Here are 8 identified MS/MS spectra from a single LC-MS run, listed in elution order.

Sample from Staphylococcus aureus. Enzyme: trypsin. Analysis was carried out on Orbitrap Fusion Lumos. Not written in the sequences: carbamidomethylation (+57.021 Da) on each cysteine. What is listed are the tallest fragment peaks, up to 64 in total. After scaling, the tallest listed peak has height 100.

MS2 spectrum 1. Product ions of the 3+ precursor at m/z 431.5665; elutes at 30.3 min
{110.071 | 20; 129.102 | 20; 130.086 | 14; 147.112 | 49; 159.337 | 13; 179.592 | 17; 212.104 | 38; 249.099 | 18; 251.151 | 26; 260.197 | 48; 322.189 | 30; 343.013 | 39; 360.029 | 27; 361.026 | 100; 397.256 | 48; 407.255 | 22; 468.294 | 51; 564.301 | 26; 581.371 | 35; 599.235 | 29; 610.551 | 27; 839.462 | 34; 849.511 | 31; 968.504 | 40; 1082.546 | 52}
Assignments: y1 +K = 147.11 | y2 +L = 260.20 | y3 +H = 397.26 | y4 +A = 468.29 | y5 +L = 581.37 | y7 +EE = 839.46 | y8 +E = 968.50 | y9 +N = 1082.55 | y1-H2O = 129.10 | y1-NH3 = 130.09 | PN internal = 212.10 | HL internal = 251.15 | LAH internal = 322.19 | H immonium = 110.07
Proposed sequence: LPNEEELAHLK, 99%

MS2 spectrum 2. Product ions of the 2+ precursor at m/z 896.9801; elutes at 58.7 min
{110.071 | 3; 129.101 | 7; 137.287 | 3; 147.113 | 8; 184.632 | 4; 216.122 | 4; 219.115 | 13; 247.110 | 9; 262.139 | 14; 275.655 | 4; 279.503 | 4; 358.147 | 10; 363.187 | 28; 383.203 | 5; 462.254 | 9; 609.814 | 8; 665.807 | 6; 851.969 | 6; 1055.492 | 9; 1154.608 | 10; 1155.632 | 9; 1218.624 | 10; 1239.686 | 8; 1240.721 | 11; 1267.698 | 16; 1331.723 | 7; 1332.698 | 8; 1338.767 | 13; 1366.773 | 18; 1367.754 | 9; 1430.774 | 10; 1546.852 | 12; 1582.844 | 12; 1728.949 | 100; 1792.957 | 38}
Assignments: y1 +K = 147.11 | y2 +D = 262.14 | y3 +T = 363.19 | y4 +V = 462.25 | y13 = 1546.85 | b2 +M[+15.9949]V = 247.11 | b10 = 1218.62 | b10²⁺ = 609.81 | b12 +LV = 1430.77 | y1-H2O = 129.10 | b11-CH4SO = 1267.70 | b12-CH4SO = 1366.77 | b14-CH4SO = 1582.84 | a2 = 219.12 | prec = 1792.96 | ERP internal = 383.20
Proposed sequence: M[+15.9949]VAELERPYILVTDK, 90%

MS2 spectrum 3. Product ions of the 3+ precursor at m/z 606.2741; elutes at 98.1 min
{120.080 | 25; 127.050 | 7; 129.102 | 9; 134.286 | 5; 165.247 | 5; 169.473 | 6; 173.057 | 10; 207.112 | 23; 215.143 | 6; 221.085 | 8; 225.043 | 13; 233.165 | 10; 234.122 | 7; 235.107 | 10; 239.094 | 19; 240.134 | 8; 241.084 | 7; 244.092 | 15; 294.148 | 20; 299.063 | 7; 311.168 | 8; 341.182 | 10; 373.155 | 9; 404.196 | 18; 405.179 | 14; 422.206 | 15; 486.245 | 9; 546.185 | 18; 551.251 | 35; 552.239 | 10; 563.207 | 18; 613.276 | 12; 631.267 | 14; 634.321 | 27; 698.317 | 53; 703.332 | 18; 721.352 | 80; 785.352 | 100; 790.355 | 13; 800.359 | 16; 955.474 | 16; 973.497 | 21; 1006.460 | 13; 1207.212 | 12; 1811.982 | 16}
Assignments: y2 +M[+15.9949]K = 294.15 | y3 +Q = 422.21 | y4 +E = 551.25 | y5 +F = 698.32 | y6 +S = 785.35 | b2 +GD = 173.06 | b5 +ENF = 563.21 | y1-H2O = 129.10 | y3-H2O = 404.20 | y3-NH3 = 405.18 | y5-CH4SO = 634.32 | y6-CH4SO = 721.35 | b5-NH3 = 546.19 | SF-CO internal = 207.11 | SF internal = 235.11 | EN internal = 244.09 | F immonium = 120.08
Proposed sequence: GDENFIADGLSFEQM[+15.9949]K, 99%

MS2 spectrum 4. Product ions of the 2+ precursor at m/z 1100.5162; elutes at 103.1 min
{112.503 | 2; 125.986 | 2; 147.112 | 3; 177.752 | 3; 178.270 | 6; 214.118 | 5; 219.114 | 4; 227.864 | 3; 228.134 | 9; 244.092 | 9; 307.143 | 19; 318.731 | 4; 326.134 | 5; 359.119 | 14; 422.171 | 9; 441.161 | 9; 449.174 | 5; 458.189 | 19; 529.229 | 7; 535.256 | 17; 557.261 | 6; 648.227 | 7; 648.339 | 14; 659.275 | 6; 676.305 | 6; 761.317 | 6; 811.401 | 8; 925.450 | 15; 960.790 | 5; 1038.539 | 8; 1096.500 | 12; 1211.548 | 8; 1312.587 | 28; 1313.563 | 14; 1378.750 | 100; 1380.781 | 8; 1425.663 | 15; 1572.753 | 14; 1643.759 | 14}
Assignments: y1 +K = 147.11 | y2 +C = 307.14 | y3 +D = 422.17 | y4 +L = 535.26 | y5 +I = 648.34 | y6 +Y = 811.40 | y7 +N = 925.45 | y9 +NG = 1096.50 | y10 +D = 1211.55 | y11 +T = 1312.59 | y12 +I = 1425.66 | y13 +F = 1572.75 | y14 +A = 1643.76 | b2 +VN = 214.12 | b4 +ED = 458.19 | b5 +V = 557.26 | b3-NH3 = 326.13 | b4-NH3 = 441.16 | AF internal = 219.11 | NE internal = 244.09 | NED internal = 359.12
Proposed sequence: VNEDVAFITDNGNYILDCK, 99%

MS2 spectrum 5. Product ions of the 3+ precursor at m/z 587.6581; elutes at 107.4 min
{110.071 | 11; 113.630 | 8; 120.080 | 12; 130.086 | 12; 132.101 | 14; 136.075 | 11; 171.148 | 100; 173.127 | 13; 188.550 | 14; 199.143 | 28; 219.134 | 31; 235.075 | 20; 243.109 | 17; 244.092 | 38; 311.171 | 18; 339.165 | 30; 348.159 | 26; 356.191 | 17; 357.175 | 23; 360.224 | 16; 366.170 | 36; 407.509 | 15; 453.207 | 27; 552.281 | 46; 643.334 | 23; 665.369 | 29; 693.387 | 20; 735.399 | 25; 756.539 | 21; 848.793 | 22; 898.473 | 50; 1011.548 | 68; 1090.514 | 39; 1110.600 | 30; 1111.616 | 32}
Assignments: y3 +NVK = 360.22 | y6 +FDI = 735.40 | y7 +Y = 898.47 | y8 +L = 1011.55 | y9 +V = 1110.60 | b2 +VV = 199.14 | y1-NH3 = 130.09 | a2 = 171.15 | SLDH internal = 453.21 | H immonium = 110.07 | F immonium = 120.08 | Y immonium = 136.08
Proposed sequence: VVSLDHVLYFDINVK, 90%

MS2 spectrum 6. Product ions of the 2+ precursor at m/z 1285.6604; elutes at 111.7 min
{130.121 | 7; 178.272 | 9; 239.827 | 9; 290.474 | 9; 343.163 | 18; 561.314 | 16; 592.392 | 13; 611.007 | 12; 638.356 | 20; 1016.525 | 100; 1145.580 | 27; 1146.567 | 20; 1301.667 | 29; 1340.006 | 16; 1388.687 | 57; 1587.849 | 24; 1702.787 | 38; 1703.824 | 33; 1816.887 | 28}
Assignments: y4 = 561.31 | y8 = 1016.53 | y9 +E = 1145.58 | y11 +GV = 1301.67 | y12 +S = 1388.69 | y15 +DAQ = 1702.79 | b7-H2O = 638.36 | DGAV internal = 343.16
Proposed sequence: VLDGAVTVLDAQSGVEPQTETVWR, 90%

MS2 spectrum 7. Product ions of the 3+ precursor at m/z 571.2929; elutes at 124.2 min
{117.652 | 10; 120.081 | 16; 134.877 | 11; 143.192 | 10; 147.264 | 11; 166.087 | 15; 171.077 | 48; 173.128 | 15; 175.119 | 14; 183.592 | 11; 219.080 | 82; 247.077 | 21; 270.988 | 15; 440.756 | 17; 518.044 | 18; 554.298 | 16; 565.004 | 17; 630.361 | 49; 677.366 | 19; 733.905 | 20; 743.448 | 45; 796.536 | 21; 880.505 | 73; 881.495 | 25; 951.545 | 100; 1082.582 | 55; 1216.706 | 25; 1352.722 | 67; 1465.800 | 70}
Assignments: y1 +R = 175.12 | y5 = 630.36 | y6 +L = 743.45 | y7 +H = 880.51 | y7²⁺ = 440.76 | y8 +A = 951.55 | y9 +M = 1082.58 | y12 +GNV = 1352.72 | y13 +L = 1465.80 | b2 +DM = 247.08 | a2 = 219.08
Proposed sequence: DMLGNVMAHLVENIR, 99%

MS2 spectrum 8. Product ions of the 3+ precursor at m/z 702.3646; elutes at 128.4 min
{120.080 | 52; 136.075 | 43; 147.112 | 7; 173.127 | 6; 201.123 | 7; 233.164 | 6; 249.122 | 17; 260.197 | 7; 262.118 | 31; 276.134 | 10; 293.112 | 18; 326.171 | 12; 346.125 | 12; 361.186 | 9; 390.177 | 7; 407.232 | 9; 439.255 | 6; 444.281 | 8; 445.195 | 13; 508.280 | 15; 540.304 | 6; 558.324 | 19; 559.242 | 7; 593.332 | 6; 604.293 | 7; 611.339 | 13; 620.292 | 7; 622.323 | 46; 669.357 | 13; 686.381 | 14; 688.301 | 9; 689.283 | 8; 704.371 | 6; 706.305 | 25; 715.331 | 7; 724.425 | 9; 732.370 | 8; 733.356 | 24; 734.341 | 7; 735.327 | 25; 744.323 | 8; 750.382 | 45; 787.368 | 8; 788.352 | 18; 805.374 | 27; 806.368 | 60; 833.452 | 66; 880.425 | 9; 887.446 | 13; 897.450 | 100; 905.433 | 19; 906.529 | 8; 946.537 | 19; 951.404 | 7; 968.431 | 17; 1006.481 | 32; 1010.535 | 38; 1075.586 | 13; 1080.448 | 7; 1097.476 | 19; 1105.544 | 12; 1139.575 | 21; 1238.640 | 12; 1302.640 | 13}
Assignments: y1 +K = 147.11 | y7 = 620.29 | y8 +D = 735.33 | y9 +A = 806.37 | y10 +V = 905.43 | y11 +T = 1006.48 | y12 +V = 1105.54 | b8 = 887.45 | y9-H2O = 788.35 | a2 = 249.12 | PID internal = 326.17 | PIDI internal = 439.26 | PIDIT internal = 540.30 | PIDITA internal = 611.34 | F immonium = 120.08
Proposed sequence: EFPIDITAIVTVADNGGSTGK, 90%
Looks chimeric with: FNVSEEVYEIFQNTM[+15.9949]LK (3+), giving y2 = 260.20 | b2 = 262.12 | b3 = 361.19 | y3 = 407.23 | y4 = 508.28 | y5 = 622.32 | b6 = 706.31 | y6 = 750.38 | b7 = 805.37 | y7 = 897.45 | b8 = 968.43 | y8 = 1010.54 | b9 = 1097.48 | y9 = 1139.58 | y10 = 1302.64